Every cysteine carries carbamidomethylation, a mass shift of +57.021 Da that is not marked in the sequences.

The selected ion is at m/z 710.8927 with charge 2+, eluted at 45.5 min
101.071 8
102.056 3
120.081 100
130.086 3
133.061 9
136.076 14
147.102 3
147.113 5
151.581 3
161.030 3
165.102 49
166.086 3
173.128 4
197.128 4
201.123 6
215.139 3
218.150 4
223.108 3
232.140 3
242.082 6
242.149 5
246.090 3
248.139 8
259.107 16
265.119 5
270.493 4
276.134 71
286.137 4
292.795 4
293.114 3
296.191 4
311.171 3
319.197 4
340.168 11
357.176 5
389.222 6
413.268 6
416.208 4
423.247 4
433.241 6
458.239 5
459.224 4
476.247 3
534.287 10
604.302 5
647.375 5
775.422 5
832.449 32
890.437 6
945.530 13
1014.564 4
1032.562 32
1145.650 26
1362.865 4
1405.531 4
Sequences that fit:
1) FQLSLGQLTNTAK (near certain, 99%)
Elemental formula: C63H105N17O20
Precursor error: -0.9 ppm
Share of listed intensity explained: 69%
Bonds covered: 11 of 12
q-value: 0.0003
Observed mass: 1419.771 Da
Residues whose order the peaks leave open: F1-Q2
Fragment ions: immonium Q (101.071); immonium F (120.081); y1-NH3 (130.086); y1 (147.113); int(LT-H2O) (197.128); y2-NH3 (201.123); int(LT) (215.139); y2 (218.150); int(QL) (242.149); a2 (248.139); b2-NH3 (259.107); b2 (276.134); y3 (319.197); b3 (389.222); y4-NH3 (416.208); y4 (433.241); b4-H2O (458.239); b4-NH3 (459.224); b4 (476.247); y5 (534.287); y6 (647.375); y7 (775.422); y8 (832.449); y9 (945.530); y10-H2O (1014.564); y10 (1032.562); y11 (1145.650)

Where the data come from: The peptides result from digestion with trypsin. The peptide ions were fragmented by HCD; the mass spectrometer was Q Exactive HF.